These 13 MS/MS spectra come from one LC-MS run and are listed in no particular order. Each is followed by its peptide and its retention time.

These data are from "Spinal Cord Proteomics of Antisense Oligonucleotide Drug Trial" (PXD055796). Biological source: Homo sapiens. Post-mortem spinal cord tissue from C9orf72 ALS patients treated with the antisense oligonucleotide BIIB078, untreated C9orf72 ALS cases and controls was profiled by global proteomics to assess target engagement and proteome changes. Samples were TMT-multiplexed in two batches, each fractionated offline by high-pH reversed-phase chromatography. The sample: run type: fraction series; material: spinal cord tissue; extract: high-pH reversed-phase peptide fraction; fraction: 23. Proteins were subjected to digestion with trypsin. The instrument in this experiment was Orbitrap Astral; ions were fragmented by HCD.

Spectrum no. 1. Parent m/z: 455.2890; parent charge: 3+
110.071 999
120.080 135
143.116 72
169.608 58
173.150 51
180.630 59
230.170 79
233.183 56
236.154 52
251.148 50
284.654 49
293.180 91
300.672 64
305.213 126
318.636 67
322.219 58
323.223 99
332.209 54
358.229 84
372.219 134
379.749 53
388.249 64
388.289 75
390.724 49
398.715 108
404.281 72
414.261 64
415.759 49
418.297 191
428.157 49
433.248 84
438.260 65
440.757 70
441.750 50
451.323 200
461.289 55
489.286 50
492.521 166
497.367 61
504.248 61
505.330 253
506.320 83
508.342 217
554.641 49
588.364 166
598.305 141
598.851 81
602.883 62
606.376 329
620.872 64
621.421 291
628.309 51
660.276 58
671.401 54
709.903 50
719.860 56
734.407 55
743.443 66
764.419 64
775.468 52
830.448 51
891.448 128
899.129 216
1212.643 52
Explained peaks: 110.07 H immonium, 251.15 internal-HL, 305.21 tag ion, 372.22 b4++, 379.75 y4++, 418.30 b1, 451.32 y1, 505.33 b2, 508.34 y2, 588.36 b3-H2O, 606.38 b3, 621.42 y3, 743.44 b4
Proposed sequence: [TMTpro]-LSTHLGK[TMTpro] (almost certain)
tR = 3.1 min

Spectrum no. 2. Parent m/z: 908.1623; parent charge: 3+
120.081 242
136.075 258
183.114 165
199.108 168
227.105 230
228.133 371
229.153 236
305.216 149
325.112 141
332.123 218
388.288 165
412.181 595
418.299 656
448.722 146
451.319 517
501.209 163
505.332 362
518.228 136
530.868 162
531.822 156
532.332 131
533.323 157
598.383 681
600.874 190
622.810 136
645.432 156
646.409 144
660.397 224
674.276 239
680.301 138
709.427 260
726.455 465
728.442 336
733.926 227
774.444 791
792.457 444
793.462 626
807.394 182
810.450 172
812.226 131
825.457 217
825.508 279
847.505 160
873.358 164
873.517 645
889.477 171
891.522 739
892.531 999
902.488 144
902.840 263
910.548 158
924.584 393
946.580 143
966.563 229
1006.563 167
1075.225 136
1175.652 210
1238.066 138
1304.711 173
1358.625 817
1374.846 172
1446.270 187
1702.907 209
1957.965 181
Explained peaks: 120.08 F immonium, 305.22 tag ion, 412.18 internal-PEGQ, 418.30 b1, 451.32 y1, 505.33 b2, 598.38 y2, 674.28 internal-PEGQFD, 709.43 y3-NH3, 726.46 y3, 774.44 b4-H2O, 792.46 b4, 825.51 y4, 873.52 b5-H2O, 891.52 b5, 902.49 parent-NH3+++, 924.58 y5
Proposed sequence: [TMTpro]-LSWTVPEGQFDSFVVQFK[TMTpro] (almost certain)
tR = 15.5 min

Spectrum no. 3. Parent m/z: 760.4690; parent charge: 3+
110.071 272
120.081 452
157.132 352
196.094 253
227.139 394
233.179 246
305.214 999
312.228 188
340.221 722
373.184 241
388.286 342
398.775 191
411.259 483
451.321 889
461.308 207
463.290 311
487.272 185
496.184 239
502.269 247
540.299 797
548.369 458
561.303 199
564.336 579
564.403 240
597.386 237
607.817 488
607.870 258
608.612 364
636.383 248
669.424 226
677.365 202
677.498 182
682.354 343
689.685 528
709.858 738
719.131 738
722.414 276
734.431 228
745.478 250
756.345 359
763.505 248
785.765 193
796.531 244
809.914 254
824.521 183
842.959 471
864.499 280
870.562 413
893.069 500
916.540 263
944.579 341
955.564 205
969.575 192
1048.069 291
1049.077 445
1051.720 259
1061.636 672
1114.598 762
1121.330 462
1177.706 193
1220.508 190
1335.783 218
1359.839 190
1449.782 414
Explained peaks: 110.07 H immonium, 227.14 b2, 305.21 tag ion, 312.23 a3, 340.22 b3, 411.26 b4, 451.32 y1, 540.30 b5, 677.37 b6, 734.43 y4, 745.48 y8++, 796.53 internal-HLLK[TMTpro], 870.56 y10++, 944.58 y6, 1359.84 y7-NH3
Proposed sequence: [Acetyl]-ALLAEHLLK[TMTpro]PLPADK[TMTpro] (almost certain)
tR = 13.0 min

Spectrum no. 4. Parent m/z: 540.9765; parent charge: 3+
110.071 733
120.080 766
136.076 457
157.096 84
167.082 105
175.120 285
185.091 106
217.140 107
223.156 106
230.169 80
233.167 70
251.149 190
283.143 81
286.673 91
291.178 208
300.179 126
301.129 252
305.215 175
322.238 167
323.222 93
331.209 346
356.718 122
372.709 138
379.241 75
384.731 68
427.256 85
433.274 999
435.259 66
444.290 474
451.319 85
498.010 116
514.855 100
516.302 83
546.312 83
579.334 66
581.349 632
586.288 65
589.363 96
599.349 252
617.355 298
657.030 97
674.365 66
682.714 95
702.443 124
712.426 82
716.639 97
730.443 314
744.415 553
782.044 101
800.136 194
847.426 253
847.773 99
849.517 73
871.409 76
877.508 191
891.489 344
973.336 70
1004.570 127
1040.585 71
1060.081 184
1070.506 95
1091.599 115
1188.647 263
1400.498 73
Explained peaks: 110.07 H immonium, 120.08 F immonium, 136.08 Y immonium, 157.10 internal-GV, 167.08 internal-PS-H2O, 175.12 y1, 185.09 internal-PS, 223.16 internal-HL-CO, 251.15 internal-HL, 291.18 y5++, 301.13 internal-YH, 305.22 tag ion, 331.21 y3, 372.71 y6++, 433.27 b1, 444.29 y4, 546.31 y9++, 581.35 y5, 589.36 a3, 599.35 b3-H2O, 617.36 b3, 674.37 b9++, 702.44 a4, 712.43 b4-H2O, 730.44 b4, 744.42 y6, 849.52 a5, 877.51 b5, 891.49 y7, 1004.57 y8, 1040.59 b6, 1091.60 y9, 1188.65 y10
Proposed sequence: [TMTpro]-QPSLFYHLGVR (almost certain)
tR = 6.9 min

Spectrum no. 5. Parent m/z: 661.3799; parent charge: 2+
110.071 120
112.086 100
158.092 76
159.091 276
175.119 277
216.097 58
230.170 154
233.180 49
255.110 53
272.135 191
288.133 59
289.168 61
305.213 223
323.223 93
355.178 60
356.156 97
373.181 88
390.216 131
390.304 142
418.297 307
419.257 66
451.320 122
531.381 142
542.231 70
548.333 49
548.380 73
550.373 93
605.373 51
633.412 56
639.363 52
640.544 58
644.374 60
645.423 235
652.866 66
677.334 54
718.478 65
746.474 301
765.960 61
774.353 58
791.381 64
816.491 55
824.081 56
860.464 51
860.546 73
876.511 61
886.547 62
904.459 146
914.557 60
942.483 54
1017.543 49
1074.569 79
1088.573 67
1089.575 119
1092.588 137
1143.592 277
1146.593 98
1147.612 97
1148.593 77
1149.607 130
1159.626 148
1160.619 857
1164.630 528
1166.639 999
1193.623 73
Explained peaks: 112.09 R-NH3 immonium, 158.09 y1-NH3, 159.09 W immonium, 175.12 y1, 272.14 y2-NH3, 305.21 tag ion, 373.18 y3-NH3, 390.30 a1, 418.30 b1, 531.38 b2, 645.42 b3, 652.87 parent-NH3++, 677.33 y5, 718.48 a4, 746.47 b4, 774.35 y6-NH3, 791.38 y6, 904.46 y7
Proposed sequence: [TMTpro]-LLNTWTNR (almost certain)
tR = 6.8 min

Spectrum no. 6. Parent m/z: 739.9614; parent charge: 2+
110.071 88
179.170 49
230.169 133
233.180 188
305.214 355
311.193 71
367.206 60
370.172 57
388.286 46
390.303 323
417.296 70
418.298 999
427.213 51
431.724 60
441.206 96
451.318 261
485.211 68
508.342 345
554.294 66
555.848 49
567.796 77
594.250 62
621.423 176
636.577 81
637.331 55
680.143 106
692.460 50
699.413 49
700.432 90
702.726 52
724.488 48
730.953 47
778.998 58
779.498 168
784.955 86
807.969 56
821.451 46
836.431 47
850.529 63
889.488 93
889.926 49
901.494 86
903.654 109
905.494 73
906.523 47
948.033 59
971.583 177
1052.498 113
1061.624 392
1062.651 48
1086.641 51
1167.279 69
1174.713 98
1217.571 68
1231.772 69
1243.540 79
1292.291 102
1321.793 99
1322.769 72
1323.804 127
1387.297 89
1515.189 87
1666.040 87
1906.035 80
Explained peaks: 305.21 tag ion, 370.17 internal-PNAS, 390.30 a1, 418.30 b1, 441.21 internal-PNASA, 451.32 y1, 508.34 y2, 554.29 internal-PNASAL, 621.42 y3, 692.46 y4, 700.43 b4, 730.95 parent-H2O++, 779.50 y5, 850.53 y6, 971.58 b7, 1061.62 y8
Proposed sequence: [TMTpro]-LPNASALGK[TMTpro] (almost certain)
tR = 6.5 min

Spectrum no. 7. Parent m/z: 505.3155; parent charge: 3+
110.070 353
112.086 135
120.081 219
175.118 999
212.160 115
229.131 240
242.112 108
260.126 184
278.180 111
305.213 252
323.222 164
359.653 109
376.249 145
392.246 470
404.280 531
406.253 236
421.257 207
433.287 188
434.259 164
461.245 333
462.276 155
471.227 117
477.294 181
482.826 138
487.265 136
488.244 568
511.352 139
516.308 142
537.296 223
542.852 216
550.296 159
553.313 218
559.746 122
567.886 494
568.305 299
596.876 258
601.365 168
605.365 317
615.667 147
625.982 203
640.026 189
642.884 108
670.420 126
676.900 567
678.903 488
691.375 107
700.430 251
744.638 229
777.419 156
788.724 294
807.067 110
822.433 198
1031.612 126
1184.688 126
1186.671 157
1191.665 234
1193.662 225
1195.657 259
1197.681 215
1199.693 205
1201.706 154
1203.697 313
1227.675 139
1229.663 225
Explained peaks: 112.09 R-NH3 immonium, 120.08 F immonium, 175.12 y1, 305.21 tag ion, 421.26 y3, 433.29 b2++, 482.83 b3++, 550.30 y4, 596.88 b5++, 670.42 b6++, 777.42 y6
Proposed sequence: [TMTpro]-K[TMTpro]QVEVFR (almost certain)
tR = 3.2 min

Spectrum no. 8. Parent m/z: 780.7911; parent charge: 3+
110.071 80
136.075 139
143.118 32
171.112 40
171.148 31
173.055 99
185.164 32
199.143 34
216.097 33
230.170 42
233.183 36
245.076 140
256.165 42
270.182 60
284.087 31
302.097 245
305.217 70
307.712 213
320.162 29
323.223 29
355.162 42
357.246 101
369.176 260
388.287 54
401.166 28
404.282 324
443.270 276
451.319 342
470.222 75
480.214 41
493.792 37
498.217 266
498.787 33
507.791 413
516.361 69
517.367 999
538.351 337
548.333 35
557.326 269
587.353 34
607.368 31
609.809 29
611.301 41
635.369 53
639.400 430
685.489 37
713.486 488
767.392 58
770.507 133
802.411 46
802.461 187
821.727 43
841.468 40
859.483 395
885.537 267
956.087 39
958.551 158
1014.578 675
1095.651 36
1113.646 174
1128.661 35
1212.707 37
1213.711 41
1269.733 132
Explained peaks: 136.08 Y immonium, 143.12 internal-GI-CO, 171.11 internal-GI, 171.15 internal-VV-CO, 173.06 internal-GD, 199.14 internal-VV, 245.08 internal-DE, 256.17 internal-VVG, 270.18 internal-VGI, 284.09 internal-GDE-H2O, 302.10 internal-GDE, 320.16 internal-VGY, 369.18 internal-PVGD, 401.17 internal-VGDE, 404.28 b1, 451.32 y1, 498.22 internal-PVGDE, 517.37 b2, 538.35 y2, 639.40 y3, 685.49 a4, 713.49 b4, 770.51 b5, 802.46 y4, 841.47 y5-H2O, 859.48 y5, 885.54 b6, 958.55 y6, 1014.58 b7, 1113.65 b8, 1128.66 y8, 1212.71 b9, 1213.71 b9 isotope, 1269.73 b10
Proposed sequence: [TMTpro]-VLPVGDEVVGIVGYTSK[TMTpro] (almost certain)
tR = 13.8 min

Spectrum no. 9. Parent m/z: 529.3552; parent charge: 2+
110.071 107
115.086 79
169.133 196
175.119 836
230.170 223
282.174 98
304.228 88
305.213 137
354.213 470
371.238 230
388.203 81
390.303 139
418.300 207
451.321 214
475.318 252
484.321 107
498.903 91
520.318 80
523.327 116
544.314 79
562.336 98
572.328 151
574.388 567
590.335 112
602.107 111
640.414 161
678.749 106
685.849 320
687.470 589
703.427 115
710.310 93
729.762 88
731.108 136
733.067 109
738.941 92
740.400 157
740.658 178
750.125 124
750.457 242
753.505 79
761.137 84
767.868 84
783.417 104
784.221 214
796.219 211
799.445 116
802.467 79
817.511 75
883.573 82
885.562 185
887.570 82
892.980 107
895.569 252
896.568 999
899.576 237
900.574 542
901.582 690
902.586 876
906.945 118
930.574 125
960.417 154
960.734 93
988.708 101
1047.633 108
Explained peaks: 175.12 y1, 305.21 tag ion, 354.21 y3-NH3, 371.24 y3, 390.30 a1, 418.30 b1, 475.32 b2, 484.32 y4, 574.39 b3, 640.41 y6, 687.47 b4
Proposed sequence: [TMTpro]-LGVLPVR (highly likely)
tR = 7.2 min

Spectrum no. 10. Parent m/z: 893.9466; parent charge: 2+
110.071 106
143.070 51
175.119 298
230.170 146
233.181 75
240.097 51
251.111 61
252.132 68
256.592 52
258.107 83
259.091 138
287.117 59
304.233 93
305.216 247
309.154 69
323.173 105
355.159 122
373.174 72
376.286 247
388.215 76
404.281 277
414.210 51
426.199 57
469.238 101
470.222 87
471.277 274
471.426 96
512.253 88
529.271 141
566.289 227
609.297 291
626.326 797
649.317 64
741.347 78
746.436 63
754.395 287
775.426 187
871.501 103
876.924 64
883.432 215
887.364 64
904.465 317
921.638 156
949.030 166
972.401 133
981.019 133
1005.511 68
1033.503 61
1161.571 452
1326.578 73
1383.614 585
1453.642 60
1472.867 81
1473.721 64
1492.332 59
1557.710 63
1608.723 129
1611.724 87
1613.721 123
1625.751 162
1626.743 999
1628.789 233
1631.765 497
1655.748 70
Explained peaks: 175.12 y1, 240.10 internal-EQ-H2O, 252.13 internal-PPG, 258.11 internal-EQ, 259.09 internal-EE, 305.22 tag ion, 323.17 internal-QPP, 355.16 internal-EQP, 376.29 a1, 404.28 b1, 414.21 y4-H2O, 512.25 y5-NH3, 529.27 y5, 609.30 y6-NH3, 626.33 y6, 754.40 y7, 775.43 b6, 883.43 y8, 904.47 b7, 1005.51 a8, 1033.50 b8, 1161.57 b9, 1326.58 y13, 1383.61 y14
Proposed sequence: [TMTpro]-VGGEGAEEQPPGAER (almost certain)
tR = 1.8 min

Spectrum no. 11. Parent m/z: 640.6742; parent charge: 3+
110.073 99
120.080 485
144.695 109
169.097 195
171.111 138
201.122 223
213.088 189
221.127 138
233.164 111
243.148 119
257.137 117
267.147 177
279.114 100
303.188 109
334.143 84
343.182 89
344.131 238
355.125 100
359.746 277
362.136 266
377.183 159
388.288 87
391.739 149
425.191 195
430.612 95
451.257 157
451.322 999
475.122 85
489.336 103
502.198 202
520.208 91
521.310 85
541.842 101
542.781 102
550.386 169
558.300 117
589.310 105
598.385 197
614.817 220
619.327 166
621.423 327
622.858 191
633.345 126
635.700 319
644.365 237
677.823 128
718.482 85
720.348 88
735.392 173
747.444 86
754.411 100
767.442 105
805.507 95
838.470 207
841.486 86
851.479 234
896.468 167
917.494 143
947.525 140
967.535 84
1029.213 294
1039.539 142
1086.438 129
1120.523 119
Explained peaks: 120.08 F immonium, 213.09 b2-H2O, 334.14 a3, 344.13 b3-H2O, 359.75 y4++, 362.14 b3, 451.32 y1, 502.20 b5-H2O, 520.21 b5, 550.39 y2, 621.42 y3, 644.37 y9++, 718.48 y4, 805.51 y5
Proposed sequence: [Acetyl]-TSMASLFSFTSPAVK[TMTpro] (almost certain)
tR = 15.6 min

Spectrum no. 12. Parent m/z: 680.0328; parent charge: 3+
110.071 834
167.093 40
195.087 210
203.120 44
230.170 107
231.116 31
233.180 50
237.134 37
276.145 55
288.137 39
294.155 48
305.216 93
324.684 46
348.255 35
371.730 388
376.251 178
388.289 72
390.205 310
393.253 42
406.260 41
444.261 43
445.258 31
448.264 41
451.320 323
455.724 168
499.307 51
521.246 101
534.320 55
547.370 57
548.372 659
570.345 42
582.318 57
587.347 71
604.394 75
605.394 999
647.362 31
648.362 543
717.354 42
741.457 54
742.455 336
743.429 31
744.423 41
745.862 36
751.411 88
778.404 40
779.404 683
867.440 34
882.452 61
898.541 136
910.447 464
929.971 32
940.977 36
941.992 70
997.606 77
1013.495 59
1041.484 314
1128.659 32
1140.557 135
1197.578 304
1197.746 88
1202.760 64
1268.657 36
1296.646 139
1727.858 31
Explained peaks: 110.07 H immonium, 167.09 internal-HG-CO, 195.09 internal-HG, 203.12 internal-MV-CO, 231.12 internal-MV, 237.13 internal-VH, 288.14 internal-MVG, 294.16 internal-GVH, 305.22 tag ion, 348.26 a1, 371.73 y4++, 376.25 b1, 451.32 y1, 499.31 y7++, 534.32 b3, 548.37 y2, 605.39 y3, 648.36 b4, 717.35 b11++, 742.46 y4, 745.86 b12++, 751.41 a5, 779.40 b5, 882.45 a6, 898.54 y6, 910.45 b6, 997.61 y7, 1013.50 a7, 1041.48 b7, 1128.66 y8, 1140.56 b8, 1197.58 b9, 1296.65 b10
Proposed sequence: [TMTpro]-AGTNMMMVGVHGPK[TMTpro] (almost certain)
tR = 5.6 min

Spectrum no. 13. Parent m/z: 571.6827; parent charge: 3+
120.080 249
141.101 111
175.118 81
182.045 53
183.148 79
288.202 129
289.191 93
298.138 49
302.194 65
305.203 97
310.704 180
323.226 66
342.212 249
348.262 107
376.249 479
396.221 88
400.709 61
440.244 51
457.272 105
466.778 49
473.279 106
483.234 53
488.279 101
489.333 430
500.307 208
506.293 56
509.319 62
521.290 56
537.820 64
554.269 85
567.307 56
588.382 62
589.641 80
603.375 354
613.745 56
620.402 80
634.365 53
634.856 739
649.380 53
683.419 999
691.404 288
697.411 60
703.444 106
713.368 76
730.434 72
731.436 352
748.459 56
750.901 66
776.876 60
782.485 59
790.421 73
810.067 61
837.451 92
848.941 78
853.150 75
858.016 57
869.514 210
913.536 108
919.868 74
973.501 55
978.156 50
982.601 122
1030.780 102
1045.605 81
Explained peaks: 175.12 y1, 288.20 y2, 342.21 y6++, 376.25 b1, 396.22 internal-PLGQ, 473.28 y4, 489.33 b2, 603.38 b3, 683.42 y6, 703.44 a4, 731.44 b4, 782.49 y7, 869.51 y8, 913.54 b6-H2O, 982.60 y9
Proposed sequence: [TMTpro]-ALNQLSVPLGQLR (almost certain)
tR = 11.0 min